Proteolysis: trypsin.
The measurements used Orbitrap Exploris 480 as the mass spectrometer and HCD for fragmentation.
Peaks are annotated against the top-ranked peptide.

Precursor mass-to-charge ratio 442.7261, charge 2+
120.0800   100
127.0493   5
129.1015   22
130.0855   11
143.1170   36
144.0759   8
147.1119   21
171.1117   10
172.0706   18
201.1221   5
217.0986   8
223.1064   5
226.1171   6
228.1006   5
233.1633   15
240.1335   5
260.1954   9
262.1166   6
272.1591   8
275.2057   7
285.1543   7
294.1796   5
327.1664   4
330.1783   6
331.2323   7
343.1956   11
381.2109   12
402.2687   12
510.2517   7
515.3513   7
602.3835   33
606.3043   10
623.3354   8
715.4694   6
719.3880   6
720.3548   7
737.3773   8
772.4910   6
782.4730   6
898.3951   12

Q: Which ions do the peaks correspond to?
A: imm F = 120.08 | y_1-18 = 129.10 | y_1-17 = 130.09 | y_1 = 147.11 | b_2 = 262.12 | y_2 = 294.18 | y_3 = 381.21 | y_4 = 510.25 | y_5-17 = 606.30 | y_5 = 623.34 | y_6-17 = 720.35 | y_6 = 737.38

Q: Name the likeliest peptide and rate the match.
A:
#1 FNIESFK, 0.99

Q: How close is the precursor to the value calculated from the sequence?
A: Since the calculated m/z is 442.7293, the error works out to -7.1 ppm.

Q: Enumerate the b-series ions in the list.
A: b2.